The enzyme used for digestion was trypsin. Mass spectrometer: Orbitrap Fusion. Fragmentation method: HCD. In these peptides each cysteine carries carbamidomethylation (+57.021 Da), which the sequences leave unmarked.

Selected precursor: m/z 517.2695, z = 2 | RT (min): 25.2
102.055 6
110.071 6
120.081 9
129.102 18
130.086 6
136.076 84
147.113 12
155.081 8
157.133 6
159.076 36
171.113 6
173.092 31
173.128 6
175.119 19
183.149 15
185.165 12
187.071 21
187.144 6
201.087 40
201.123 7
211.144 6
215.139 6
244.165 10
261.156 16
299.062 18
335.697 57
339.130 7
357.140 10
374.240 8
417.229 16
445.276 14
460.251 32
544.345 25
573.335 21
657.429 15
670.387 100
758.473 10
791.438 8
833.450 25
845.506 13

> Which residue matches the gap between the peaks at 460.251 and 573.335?
The observed gap, 113.084, agrees with the residue mass of leucine or isoleucine (L/I), 113.084.

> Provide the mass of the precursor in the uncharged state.
The neutral mass is 1032.524 Da, from (m/z − 1.00728) × 2.

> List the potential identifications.
AEYPLAVDR
How sure: confident
Other possibilities: -

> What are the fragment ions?
102.055 -> imm. E, 136.076 -> imm. Y, 171.113 -> internal AV, 173.092 -> a2, 175.119 -> y1, 183.149 -> internal PL-28, 201.087 -> b2, 211.144 -> internal PL, 335.697 -> y6^2, 417.229 -> y7^2, 460.251 -> y4, 573.335 -> y5, 670.387 -> y6, 833.450 -> y7

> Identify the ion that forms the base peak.
At m/z 670.387: y6, corresponding to the last 6 residues (PLAVDR), charge 1+.

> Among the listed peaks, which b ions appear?
b2.

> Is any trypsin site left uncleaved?
None.

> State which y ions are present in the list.
y1, y4, y5, y6 and y7.